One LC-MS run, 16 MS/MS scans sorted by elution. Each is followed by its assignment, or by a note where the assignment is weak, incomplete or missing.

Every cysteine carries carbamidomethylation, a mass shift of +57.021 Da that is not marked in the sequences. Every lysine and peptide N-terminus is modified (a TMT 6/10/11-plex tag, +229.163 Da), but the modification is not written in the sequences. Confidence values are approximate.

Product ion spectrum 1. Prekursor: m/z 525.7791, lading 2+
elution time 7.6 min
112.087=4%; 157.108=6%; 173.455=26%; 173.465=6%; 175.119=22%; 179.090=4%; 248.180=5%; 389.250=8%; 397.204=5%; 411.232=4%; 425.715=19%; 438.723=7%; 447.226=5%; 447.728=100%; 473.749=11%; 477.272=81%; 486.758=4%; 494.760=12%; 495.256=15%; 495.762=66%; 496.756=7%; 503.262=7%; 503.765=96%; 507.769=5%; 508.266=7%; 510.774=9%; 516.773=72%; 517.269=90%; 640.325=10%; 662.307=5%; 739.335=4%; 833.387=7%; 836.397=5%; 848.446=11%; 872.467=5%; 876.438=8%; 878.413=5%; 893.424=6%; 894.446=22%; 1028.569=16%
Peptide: unassigned

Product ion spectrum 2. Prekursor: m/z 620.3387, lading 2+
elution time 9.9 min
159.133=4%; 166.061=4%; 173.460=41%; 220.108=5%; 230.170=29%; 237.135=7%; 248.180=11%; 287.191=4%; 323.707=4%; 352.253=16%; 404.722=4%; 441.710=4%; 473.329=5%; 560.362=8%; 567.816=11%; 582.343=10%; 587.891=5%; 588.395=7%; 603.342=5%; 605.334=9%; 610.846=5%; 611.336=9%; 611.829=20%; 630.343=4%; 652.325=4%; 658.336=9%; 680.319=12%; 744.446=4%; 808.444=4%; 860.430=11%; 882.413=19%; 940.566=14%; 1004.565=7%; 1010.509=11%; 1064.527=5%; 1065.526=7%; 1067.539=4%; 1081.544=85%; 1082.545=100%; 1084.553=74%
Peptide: GNQESPK, carrying a sodium ion in place of a proton (+21.982 Da) at an undetermined site
Confidence: unlikely
Competing matches: none
Peak labels:
230.17	intact tag
287.19	b(1)
473.33	y(2)
560.36	y(3)
611.34	precursor-H2O(2+)
611.83	precursor-NH3(2+)
652.33	a(4)
680.32	b(4)

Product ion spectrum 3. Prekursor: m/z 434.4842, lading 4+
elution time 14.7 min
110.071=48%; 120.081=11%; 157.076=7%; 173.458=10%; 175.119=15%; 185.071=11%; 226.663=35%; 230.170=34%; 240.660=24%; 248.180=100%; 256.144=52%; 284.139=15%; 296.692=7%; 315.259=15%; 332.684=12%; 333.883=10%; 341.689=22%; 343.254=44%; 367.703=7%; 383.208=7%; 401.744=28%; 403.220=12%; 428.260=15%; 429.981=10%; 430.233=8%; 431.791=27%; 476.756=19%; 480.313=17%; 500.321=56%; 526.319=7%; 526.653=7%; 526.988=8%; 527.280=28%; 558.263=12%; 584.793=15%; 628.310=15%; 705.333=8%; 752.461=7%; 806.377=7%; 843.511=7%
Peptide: unidentified

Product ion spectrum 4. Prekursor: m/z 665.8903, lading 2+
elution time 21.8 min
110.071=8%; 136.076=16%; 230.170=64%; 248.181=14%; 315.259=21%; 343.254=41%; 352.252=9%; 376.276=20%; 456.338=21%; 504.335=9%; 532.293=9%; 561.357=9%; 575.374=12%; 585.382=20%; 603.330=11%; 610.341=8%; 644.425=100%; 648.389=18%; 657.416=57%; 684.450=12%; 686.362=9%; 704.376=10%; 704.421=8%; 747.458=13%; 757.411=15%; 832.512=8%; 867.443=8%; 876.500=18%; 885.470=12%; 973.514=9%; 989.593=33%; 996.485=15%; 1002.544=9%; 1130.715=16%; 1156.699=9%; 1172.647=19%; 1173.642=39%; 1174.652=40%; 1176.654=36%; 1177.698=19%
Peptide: VVFEQTK with a sodium ion in place of a proton (+21.982 Da); the site is not settled
Confidence: unlikely
Competing matches: none
Peak labels:
230.17	intact tag
376.28	y(1)
575.37	b(3)
885.47	y(5)-H2O
1002.54	y(6)

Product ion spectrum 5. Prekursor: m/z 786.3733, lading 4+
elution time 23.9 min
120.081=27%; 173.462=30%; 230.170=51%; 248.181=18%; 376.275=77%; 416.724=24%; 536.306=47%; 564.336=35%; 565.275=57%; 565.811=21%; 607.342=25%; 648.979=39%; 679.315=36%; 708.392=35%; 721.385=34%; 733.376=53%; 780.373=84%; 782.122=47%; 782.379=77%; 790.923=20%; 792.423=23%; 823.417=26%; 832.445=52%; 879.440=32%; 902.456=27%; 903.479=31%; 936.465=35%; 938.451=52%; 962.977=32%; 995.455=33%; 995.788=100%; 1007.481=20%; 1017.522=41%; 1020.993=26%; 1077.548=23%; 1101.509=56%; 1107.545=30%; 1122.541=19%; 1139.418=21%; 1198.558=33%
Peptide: GYDSAGVGFDGGNDKDWEANACK with a sodium ion in place of a proton (+21.982 Da) (unlocalised)
Confidence: probable
Competing matches: none
Peak labels:
120.08	immonium F
230.17	intact tag
376.28	y(1)
536.31	y(2)
607.34	y(3)
648.98	y(13)(3+)
721.39	y(4)
780.37	b(6)
782.12	precursor-NH3(4+)
782.38	precursor-NH3(4+) isotope
792.42	y(5)
879.44	b(7)
936.47	b(8)
1007.48	b(16)(2+)
1198.56	b(10)

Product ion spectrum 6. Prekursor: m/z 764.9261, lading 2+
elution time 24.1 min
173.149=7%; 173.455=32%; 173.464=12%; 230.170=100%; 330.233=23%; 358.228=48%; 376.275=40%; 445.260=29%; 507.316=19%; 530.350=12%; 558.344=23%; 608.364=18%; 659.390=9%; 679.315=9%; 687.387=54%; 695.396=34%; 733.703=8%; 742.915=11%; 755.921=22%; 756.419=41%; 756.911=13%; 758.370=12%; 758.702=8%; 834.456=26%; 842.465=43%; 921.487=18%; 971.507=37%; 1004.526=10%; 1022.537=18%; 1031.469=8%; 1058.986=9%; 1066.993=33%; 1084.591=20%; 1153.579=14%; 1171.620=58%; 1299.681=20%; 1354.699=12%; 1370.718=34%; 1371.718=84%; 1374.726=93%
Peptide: QSLEFSTMK
Confidence: confident
Competing matches: none
Peak labels:
230.17	intact tag
330.23	a(1)
358.23	b(1)
376.28	y(1)
445.26	b(2)
507.32	y(2)
530.35	a(3)
558.34	b(3)
608.36	y(3)
659.39	a(4)
687.39	b(4)
695.40	y(4)
755.92	precursor-H2O(2+)
756.42	precursor-NH3(2+)
834.46	b(5)
842.47	y(5)
921.49	b(6)
971.51	y(6)
1004.53	b(7)-H2O
1022.54	b(7)
1084.59	y(7)
1153.58	b(8)
1171.62	y(8)

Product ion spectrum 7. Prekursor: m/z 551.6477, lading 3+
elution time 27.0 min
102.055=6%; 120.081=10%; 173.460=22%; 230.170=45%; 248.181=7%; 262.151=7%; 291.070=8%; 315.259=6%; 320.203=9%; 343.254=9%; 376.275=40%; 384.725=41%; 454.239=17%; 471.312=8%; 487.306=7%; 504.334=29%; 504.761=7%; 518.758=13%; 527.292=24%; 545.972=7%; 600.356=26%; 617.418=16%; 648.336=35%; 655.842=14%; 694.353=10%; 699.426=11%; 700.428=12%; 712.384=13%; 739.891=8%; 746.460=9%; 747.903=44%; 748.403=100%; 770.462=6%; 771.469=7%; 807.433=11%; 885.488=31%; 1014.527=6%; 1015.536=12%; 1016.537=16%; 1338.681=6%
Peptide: IQEVADELQK plus a sodium ion in place of a proton (+21.982 Da), site not determined
Confidence: probable
Competing matches: none
Peak labels:
102.06	immonium E
230.17	intact tag
315.26	a(1)
343.25	b(1)
376.28	y(1)
384.73	y(4)(2+)
471.31	b(2)
487.31	y(2)-NH3
504.33	y(2)
527.29	y(7)(2+)
545.97	precursor-NH3(3+)
600.36	b(3)
617.42	y(3)
655.84	y(9)(2+)
699.43	b(4)
770.46	b(5)
885.49	b(6)

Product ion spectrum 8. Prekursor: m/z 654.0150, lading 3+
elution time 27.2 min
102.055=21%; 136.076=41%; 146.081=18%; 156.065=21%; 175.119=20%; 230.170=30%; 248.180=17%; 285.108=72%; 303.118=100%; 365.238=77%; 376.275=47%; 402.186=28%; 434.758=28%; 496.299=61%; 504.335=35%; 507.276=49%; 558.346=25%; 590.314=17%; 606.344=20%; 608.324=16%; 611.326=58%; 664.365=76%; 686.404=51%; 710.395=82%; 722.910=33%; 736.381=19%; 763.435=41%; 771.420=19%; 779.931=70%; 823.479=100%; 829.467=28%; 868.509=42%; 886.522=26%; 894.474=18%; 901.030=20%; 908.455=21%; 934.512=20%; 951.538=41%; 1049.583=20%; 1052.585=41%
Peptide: NTLQISYM[Oxidation]VCQK picked at isotope +1
Confidence: probable
Competing matches: none
Peak labels:
136.08	immonium Y
230.17	intact tag
376.28	y(1)
504.34	y(2)
558.35	b(3)
664.37	y(3)
686.40	b(4)
763.44	y(4)
868.51	b(6)-H2O
886.52	b(6)
1049.58	b(7)

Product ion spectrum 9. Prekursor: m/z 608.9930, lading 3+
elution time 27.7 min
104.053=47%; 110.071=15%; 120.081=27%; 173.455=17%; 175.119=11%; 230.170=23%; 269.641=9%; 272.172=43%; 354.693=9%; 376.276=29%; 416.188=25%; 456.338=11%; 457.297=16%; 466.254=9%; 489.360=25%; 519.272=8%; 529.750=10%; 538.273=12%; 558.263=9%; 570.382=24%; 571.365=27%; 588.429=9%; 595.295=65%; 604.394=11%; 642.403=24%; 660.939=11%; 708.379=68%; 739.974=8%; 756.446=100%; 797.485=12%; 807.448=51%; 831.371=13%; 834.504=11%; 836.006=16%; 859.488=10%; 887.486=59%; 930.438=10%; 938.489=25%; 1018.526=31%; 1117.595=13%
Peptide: LIN[Deamidated]ANMMVLGHEPR
Confidence: probable
Competing matches: none
Peak labels:
104.05	immonium M
110.07	immonium H
175.12	y(1)
230.17	intact tag
269.64	y(4)(2+)
272.17	y(2)
354.69	y(6)(2+)
456.34	b(2)
538.27	y(4)
571.37	b(3)
595.30	y(5)
642.40	b(4)
708.38	y(6)
756.45	b(5)
807.45	y(7)
859.49	a(6)
887.49	b(6)
938.49	y(8)
1018.53	b(7)
1117.60	b(8)

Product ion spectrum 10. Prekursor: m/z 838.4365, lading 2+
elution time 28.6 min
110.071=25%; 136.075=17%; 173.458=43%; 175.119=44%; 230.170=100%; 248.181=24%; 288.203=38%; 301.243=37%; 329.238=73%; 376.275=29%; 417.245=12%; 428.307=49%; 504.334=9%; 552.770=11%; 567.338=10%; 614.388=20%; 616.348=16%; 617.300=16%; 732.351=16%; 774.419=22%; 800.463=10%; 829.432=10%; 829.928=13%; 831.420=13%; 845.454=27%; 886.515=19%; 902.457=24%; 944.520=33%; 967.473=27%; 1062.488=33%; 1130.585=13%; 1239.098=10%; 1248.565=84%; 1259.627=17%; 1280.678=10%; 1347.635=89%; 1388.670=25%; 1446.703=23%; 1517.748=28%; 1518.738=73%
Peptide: VVWCAVGEQ[Deamidated]ELR
Confidence: confident
Competing matches: none
Peak labels:
175.12	y(1)
230.17	intact tag
288.20	y(2)
301.24	a(1)
329.24	b(1)
417.25	y(3)
428.31	b(2)
614.39	b(3)
732.35	y(6)
774.42	b(4)
829.43	precursor-H2O(2+)
829.93	precursor-NH3(2+)
831.42	y(7)
845.45	b(5)
902.46	y(8)
944.52	b(6)
1062.49	y(9)
1130.59	b(8)
1248.57	y(10)
1259.63	b(9)
1347.64	y(11)
1388.67	b(10)

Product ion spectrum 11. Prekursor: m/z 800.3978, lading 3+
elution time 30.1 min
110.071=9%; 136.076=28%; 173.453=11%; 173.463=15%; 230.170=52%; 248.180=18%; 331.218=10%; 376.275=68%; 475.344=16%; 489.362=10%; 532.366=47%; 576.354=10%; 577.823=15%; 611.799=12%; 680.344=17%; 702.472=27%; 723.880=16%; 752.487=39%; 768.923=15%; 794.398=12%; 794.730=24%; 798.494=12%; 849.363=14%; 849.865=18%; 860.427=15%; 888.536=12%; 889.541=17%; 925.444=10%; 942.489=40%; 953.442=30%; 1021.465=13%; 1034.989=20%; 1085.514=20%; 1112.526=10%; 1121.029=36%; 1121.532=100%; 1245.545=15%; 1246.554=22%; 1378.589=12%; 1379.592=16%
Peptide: no reliable match

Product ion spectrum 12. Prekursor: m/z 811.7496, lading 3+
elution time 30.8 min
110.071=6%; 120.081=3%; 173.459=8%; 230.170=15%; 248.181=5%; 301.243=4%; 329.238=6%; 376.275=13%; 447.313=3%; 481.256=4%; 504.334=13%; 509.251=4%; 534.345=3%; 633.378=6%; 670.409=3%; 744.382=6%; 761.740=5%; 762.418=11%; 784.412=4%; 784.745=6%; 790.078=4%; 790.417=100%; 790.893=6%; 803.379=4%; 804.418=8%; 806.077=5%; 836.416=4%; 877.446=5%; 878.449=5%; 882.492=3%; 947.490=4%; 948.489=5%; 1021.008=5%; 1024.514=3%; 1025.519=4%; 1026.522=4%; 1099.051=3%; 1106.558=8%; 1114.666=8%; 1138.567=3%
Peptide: VLNNM[Oxidation]EIGASLFDEEGAK with a sodium ion in place of a proton (+21.982 Da) (unlocalised)
Confidence: probable
Competing matches: none
Peak labels:
120.08	immonium F
230.17	intact tag
301.24	a(1)
329.24	b(1)
376.28	y(1)
447.31	y(2)
504.33	y(3)
633.38	y(4)
670.41	b(4)
762.42	y(5)
790.42	precursor-CH4SO(3+)
806.08	precursor-NH3(3+)
877.45	y(6)
878.45	y(6) isotope
1024.51	y(7)
1025.52	y(7) isotope
1026.52	y(7) 2nd isotope
1138.57	b(8)

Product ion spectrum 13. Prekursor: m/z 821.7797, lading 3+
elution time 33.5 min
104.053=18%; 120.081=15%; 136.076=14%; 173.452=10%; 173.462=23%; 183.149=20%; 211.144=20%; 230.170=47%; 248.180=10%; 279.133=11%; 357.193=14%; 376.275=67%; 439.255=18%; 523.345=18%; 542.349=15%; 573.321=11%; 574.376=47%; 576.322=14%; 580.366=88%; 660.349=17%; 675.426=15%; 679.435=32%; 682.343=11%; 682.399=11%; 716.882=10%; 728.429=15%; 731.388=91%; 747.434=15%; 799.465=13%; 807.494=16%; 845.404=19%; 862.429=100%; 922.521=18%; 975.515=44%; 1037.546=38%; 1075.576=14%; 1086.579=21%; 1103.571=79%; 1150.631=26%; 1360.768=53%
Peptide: AGGSASAMLQPLLDN[Deamidated]QVGFK
Confidence: confident
Competing matches: none
Peak labels:
104.05	immonium M
120.08	immonium F
183.15	internal PL-CO
211.14	internal PL
230.17	intact tag
376.28	y(1)
439.26	internal PLLD
523.35	y(2)
573.32	b(5)
580.37	y(3)
660.35	b(6)
679.44	y(4)
682.34	internal PLLDN[Deamidated]Q
731.39	b(7)
807.49	y(5)
862.43	b(8)
922.52	y(6)
975.52	b(9)
1037.55	y(7)
1075.58	a(10)
1103.57	b(10)
1150.63	y(8)
1360.77	y(10)

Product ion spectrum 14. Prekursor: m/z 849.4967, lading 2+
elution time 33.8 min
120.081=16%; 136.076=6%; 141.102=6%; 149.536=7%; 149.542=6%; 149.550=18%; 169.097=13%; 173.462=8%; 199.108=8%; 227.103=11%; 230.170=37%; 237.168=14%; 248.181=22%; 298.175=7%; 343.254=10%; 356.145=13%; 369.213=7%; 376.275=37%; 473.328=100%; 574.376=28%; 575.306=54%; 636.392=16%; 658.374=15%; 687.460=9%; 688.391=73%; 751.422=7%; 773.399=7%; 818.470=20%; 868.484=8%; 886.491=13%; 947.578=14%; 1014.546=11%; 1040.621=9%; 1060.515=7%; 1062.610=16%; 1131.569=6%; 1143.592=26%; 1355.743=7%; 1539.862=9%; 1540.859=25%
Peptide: IIQLLDDYPK plus a sodium ion in place of a proton (+21.982 Da), site not determined
Confidence: probable
Competing matches: none
Peak labels:
136.08	immonium Y
230.17	intact tag
343.25	b(1)
376.28	y(1)
473.33	y(2)
636.39	y(3)
751.42	y(4)
947.58	b(6)
1062.61	b(7)
1355.74	y(9)

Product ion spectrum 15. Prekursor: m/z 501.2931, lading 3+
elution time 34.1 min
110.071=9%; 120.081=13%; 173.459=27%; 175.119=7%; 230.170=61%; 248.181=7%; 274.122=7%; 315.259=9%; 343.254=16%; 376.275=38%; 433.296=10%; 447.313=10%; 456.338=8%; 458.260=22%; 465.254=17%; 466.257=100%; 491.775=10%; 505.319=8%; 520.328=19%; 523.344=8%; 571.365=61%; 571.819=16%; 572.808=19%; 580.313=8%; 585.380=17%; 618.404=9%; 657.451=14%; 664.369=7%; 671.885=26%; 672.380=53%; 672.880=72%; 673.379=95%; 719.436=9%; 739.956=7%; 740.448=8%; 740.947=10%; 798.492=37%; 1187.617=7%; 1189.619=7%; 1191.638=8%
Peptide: LIDFLESGK + a sodium ion in place of a proton (+21.982 Da) (site open)
Confidence: probable
Competing matches: none
Peak labels:
120.08	immonium F
230.17	intact tag
315.26	a(1)
343.25	b(1)
376.28	y(1)
433.30	y(2)
456.34	b(2)
466.26	y(6)(2+)
520.33	y(3)
571.37	b(3)
580.31	y(8)(2+)

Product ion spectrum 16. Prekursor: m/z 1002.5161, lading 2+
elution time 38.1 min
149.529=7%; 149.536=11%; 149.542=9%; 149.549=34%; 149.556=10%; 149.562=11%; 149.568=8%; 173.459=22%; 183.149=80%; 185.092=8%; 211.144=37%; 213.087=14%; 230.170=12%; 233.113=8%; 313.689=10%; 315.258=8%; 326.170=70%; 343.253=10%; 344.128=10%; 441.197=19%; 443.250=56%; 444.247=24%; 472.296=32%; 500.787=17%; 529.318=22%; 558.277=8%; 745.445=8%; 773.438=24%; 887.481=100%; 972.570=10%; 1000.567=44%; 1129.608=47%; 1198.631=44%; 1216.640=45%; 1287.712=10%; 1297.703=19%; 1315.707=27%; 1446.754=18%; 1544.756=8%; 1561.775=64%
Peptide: LEGPFNIESVMDPIDV
Confidence: confident
Competing matches: none
Peak labels:
183.15	internal PI-CO
185.09	internal DP-CO
211.14	internal PI
213.09	internal DP
230.17	intact tag
233.11	y(2)
315.26	a(1)
326.17	internal DPI
343.25	b(1)
344.13	internal MDP
441.20	internal DPID
443.25	y(4)
472.30	b(2)
529.32	b(3)
558.28	y(5)
745.45	a(5)
773.44	b(5)
887.48	b(6)
972.57	a(7)
1000.57	b(7)
1129.61	b(8)
1198.63	b(9)-H2O
1216.64	b(9)
1287.71	a(10)
1297.70	b(10)-H2O
1315.71	b(10)
1446.75	b(11)
1544.76	b(12)-NH3
1561.78	b(12)

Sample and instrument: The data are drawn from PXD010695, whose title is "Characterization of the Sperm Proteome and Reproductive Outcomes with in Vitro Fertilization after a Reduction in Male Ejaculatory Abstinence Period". Biological source: Homo sapiens. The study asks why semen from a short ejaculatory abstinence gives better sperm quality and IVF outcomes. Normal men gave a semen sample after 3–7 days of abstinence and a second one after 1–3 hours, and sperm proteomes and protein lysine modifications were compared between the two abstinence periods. Conditions of this sample: material: sperm from semen; clinical group: normal. Proteolysis was carried out with trypsin. Instrument and fragmentation method: Orbitrap Fusion, HCD.